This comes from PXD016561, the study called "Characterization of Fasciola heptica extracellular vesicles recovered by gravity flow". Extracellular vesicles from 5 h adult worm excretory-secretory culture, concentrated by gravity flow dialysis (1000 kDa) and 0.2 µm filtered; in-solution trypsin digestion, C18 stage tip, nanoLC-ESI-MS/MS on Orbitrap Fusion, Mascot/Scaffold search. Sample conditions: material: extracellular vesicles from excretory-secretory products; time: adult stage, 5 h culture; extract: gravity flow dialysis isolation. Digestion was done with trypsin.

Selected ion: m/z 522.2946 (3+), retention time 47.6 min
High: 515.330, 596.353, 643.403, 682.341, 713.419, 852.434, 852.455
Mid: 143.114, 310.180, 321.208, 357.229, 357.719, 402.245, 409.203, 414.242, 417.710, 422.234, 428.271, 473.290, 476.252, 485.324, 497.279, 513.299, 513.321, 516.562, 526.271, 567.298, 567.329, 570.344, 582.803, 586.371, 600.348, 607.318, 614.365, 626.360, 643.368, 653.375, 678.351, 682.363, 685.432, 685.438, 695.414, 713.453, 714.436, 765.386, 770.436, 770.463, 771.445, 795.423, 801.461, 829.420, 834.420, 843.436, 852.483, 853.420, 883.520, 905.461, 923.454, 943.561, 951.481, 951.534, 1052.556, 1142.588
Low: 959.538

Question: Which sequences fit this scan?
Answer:
1. RKEVTVGIDGSLYK - 99%

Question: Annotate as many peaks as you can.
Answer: {"y(2)+": 310.180, "y(6)+": 682.341, "y(7)+": 795.423, "y(8)+": 852.455, "y(9)++": 476.252, "y(10)+": 1052.556, "b(3)+": 414.242, "b(4)+": 513.321, "b(5)+": 614.365, "b(6)+": 713.419, "b(7)+": 770.463, "b(8)+": 883.520, "y(8)-H2O+": 834.420, "b(5)-H2O+": 596.353, "b(6)-H2O+": 695.414, "a(5)+": 586.371, "a(6)+": 685.438}

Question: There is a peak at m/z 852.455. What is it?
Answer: The peak at m/z 852.455 comes from y(8)+, that is, the last 8 residues (GIDGSLYK), charge 1+.

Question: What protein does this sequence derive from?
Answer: Phosphotransferase (D915_000577, A0A4E0RNQ8), residues 449 to 462.

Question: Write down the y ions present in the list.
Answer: y2, y6, y7, y8, y9 and y10.